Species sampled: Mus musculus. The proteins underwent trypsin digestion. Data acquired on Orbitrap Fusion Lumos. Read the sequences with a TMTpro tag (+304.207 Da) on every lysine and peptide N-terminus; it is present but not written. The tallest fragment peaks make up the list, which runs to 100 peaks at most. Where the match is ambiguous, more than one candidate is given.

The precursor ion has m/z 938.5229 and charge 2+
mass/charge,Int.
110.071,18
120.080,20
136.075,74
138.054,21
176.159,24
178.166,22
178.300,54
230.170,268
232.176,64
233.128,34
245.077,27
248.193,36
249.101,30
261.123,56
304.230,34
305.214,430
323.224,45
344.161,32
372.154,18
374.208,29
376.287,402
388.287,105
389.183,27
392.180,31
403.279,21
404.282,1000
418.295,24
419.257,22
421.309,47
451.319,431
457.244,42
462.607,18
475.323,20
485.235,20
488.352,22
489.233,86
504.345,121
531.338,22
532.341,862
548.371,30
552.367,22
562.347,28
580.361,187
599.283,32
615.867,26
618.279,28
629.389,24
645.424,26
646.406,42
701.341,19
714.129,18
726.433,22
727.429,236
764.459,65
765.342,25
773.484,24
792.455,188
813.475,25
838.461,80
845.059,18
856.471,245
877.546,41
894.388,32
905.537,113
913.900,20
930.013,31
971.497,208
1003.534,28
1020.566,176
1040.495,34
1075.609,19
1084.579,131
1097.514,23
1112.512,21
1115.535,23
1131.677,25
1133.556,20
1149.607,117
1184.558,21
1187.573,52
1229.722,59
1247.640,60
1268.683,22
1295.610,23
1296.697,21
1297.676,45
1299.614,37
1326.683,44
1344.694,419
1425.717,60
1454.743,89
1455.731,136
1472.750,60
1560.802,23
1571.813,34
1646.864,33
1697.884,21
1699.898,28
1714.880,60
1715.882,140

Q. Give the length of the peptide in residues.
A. Peptide length = 10 residues.

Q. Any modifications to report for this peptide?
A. Yes. Present: deamidation on Q9.

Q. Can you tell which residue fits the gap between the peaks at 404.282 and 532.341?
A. A difference of 128.059 is observed; it matches glutamine (Q), residue mass 128.059.

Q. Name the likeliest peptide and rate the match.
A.
  VQPYLDEFQ(deam)K	99%

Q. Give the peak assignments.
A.
y1	451.319
y2	580.361
y3	727.429
y4	856.471
y5	971.497
y6	1084.579
y7	1247.640
y8	1344.694
y9	1472.750
b1	404.282
b2	532.341
b3	629.389
b4	792.455
b5	905.537
b6	1020.566
b7	1149.607
b9	1425.717
y2-H2O	562.347
y4-H2O	838.461
y8-H2O	1326.683
y9-H2O	1454.743
y9-NH3	1455.731
b6-NH3	1003.534
a1	376.287
a2	504.345
a4	764.459
a5	877.546
precursor-NH3++	930.013
int(PY-CO)	233.128
int(DE)	245.077
int(PY)	261.123
int(PYL)	374.208
int(QPY)	389.183
int(YLD)	392.180
int(PYLD)	489.233
int(PYLDE)	618.279
int(PYLDEF)	765.342
imm F	120.080
imm Y	136.075
whole tag	305.214